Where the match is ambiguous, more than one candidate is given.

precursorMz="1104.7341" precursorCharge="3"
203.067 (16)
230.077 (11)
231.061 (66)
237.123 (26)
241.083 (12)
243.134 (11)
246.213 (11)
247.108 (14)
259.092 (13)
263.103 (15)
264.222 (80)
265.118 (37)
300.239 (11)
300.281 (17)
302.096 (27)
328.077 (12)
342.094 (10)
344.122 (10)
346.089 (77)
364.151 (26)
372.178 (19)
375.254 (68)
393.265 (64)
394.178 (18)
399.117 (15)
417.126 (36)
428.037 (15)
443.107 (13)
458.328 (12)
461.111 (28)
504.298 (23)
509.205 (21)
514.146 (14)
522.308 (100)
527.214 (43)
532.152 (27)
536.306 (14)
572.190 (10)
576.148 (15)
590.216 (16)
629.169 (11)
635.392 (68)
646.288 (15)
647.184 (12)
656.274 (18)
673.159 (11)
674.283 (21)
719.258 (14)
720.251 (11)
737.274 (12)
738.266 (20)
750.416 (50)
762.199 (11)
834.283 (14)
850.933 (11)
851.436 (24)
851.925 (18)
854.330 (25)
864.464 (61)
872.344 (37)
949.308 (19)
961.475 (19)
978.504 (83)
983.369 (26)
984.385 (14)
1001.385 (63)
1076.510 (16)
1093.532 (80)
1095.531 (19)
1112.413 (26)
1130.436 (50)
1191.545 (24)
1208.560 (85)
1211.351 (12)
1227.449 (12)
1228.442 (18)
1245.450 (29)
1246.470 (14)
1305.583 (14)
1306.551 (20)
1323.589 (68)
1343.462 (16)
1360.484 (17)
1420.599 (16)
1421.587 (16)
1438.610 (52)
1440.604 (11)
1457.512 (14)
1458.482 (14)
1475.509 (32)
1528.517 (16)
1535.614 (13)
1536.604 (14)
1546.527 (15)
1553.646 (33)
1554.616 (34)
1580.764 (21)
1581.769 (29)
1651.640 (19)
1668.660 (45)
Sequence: YTFDFS[+79.9663]EEEDDDADDDDDDNNDLEELK[+4.0251] (0.99)
Mods: phosphorylation on S6 and a SILAC label on K27
Error: +1.0 ppm
Matched intensity: 70%
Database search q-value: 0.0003
Protein match: DNA topoisomerase 2-beta (TOP2B, Q02880)
Location: 1370-1396
Taxon: Homo sapiens
Order not shown by the fragments: Y1-T2, F3-D4, S6-A13, L26-K27
Fragment assignments: 264.22 is y2; 393.27 is y3; 522.31 is y4; 635.39 is y5; 750.42 is y6; 864.46 is y7; 978.50 is y8; 1093.53 is y9; 1208.56 is y10; 1323.59 is y11; 1438.61 is y12; 1553.65 is y13; 1668.66 is y14; 265.12 is b2; 527.21 is b4; 674.28 is b5; 246.21 is y2-H2O; 375.25 is y3-H2O; 504.30 is y4-H2O; 961.48 is y8-NH3; 1076.51 is y9-NH3; 1305.58 is y11-H2O; 1306.55 is y11-NH3; 1420.60 is y12-H2O; 1421.59 is y12-NH3; 1536.60 is y13-NH3; 1651.64 is y14-NH3; 1227.45 is y21-H2O²⁺; 247.11 is b2-H2O; 394.18 is b3-H2O; 509.21 is b4-H2O; 656.27 is b5-H2O; 872.34 is b7-H3PO4; 1001.39 is b8-H3PO4; 1130.44 is b9-H3PO4; 1245.45 is b10-H3PO4; 1360.48 is b11-H3PO4; 1475.51 is b12-H3PO4; 237.12 is a2; 646.29 is a5; 203.07 is int DD-CO; 230.08 is int DN; 231.06 is int DD; 241.08 is int EE-H2O; 243.13 is int LE; 259.09 is int EE; 263.10 is int FD; 344.12 is int DNN; 346.09 is int DDD; 364.15 is int TFD; 372.18 is int LEE; 417.13 is int DDDA

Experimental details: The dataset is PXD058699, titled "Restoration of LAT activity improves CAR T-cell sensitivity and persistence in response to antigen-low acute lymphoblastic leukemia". The sample was obtained from Homo sapiens. Conditions of this sample: strain: Jurkat (CD22BBz CAR clone) co-incubated with NALM6; material: cells; time: 15 min co-incubation; extract: phosphopeptides (TiO2 and Fe-NTA enrichment); fraction: high pH fraction 5. Proteolysis: trypsin. Fragment spectra were generated by HCD and measured on Q Exactive HF-X.